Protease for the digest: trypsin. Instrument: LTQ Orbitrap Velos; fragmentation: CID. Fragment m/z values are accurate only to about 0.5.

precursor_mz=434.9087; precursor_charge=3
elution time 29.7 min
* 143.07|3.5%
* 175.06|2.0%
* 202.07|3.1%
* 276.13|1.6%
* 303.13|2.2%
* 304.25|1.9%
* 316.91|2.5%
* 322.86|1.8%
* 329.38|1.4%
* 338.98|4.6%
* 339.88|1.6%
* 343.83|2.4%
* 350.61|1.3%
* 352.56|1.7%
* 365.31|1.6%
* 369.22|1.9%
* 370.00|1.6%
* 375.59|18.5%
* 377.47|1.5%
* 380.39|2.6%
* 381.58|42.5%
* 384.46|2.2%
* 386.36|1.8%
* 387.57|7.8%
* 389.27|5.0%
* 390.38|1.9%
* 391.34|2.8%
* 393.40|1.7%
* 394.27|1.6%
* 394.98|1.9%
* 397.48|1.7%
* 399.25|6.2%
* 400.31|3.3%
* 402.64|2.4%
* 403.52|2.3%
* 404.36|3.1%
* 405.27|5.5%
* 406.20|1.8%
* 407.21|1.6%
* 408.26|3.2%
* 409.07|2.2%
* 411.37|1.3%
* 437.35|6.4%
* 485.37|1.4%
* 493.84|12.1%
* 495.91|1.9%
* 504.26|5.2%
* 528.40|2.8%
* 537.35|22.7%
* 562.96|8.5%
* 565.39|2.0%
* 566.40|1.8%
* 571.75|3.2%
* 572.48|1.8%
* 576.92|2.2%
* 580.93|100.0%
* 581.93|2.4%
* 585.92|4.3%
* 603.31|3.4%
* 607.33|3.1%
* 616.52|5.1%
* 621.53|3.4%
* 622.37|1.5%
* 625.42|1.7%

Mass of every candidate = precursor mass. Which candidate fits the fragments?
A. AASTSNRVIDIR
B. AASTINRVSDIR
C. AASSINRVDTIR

Answer: C (AASSINRVDTIR).

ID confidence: very high, 99%
Assignments:
  143.07 b2
  175.06 y1
  202.07 a3
  380.39 y6(2+)
  381.58 y10-H2O(3+)
  389.27 y3
  390.38 y3 iso1
  437.35 y7(2+)
  493.84 y8(2+)
  504.26 y4
  537.35 y9(2+)
  580.93 y10(2+)
  603.31 y5
  616.52 y11(2+)